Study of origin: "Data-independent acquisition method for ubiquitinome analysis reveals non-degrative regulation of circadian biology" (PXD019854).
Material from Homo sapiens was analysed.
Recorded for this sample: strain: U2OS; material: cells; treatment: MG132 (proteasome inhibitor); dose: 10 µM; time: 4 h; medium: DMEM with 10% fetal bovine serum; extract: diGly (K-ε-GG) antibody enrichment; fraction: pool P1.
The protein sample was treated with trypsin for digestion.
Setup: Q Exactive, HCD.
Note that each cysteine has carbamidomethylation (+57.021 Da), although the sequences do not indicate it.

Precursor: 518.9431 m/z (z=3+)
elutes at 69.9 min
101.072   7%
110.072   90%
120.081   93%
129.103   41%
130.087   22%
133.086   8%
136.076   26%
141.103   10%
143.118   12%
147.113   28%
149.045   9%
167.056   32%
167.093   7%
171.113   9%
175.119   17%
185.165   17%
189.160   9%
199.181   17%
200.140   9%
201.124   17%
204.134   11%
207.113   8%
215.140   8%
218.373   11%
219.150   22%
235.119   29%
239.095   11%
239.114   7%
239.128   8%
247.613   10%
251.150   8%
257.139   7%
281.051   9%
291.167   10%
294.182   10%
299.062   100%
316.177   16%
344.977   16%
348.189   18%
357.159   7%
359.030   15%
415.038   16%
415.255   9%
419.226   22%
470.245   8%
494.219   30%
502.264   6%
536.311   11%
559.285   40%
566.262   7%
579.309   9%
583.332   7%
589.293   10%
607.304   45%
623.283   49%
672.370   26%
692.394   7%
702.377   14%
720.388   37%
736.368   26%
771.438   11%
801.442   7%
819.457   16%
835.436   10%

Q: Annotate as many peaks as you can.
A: 147.113 y1, 204.134 y2, 291.167 y3, 348.189 y4, 419.226 y5, 566.262 y6, 623.283 y7, 736.368 y8, 835.436 y9, 235.119 b2, 494.219 b4, 247.613 b4^2, 607.304 b5, 720.388 b6, 819.457 b7, 129.103 y1-18, 130.087 y1-17, 502.264 y6-64, 559.285 y7-64, 672.370 y8-64, 771.438 y9-64, 316.177 b3-18, 589.293 b5-18, 702.377 b6-18, 801.442 b7-18, 579.309 a5, 692.394 a6, 143.118 int(LG-28), 171.113 int(LG), 357.159 int(PVC), 470.245 int(PVCL), 583.332 int(PVCLL), 110.072 immonium H

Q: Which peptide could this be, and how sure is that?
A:
1) HPVCLLVLGM(ox)AGSGK (confident)

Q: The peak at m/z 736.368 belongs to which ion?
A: The ion at m/z 736.368 is y8, corresponding to the last 8 residues (LGMAGSGK), charge 1+.

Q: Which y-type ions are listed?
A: y1, y2, y3, y4, y5, y6, y7, y8 and y9.